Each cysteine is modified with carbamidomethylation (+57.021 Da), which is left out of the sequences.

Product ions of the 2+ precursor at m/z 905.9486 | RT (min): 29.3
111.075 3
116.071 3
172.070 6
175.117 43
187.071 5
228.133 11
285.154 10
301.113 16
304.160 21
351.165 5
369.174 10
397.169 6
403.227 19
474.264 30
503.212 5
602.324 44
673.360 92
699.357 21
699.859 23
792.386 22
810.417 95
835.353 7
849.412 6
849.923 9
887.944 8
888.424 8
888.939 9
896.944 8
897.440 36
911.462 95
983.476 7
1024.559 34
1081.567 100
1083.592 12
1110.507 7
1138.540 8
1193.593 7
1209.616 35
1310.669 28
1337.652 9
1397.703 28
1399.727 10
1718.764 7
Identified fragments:
int(NG): 172.070
y1: 175.117
int(GE): 187.071
b2: 228.133
b3: 285.154
int(NGE): 301.113
y2: 304.160
b4-NH3: 397.169
y3: 403.227
y4: 474.264
y5: 602.324
y6: 673.360
y13 2+: 699.357
y13 2+ isotope: 699.859
y15 2+: 792.386
y7: 810.417
y16 2+: 849.412
parent-H2O 2+: 896.944
parent-NH3 2+: 897.440
y8: 911.462
b10-H2O: 983.476
y10: 1081.567
b11: 1138.540
y11: 1209.616
y12: 1310.669
y13: 1397.703
Possible sequences:
1. INGESTQGLTHAQAVER: almost certain
Mods: none | Calculated mass: 1809.8969 Da | Explained intensity: 84% | Bond coverage: 15 of 16 | Species: Homo sapiens

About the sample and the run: Sample from Homo sapiens. The fragments were produced by HCD.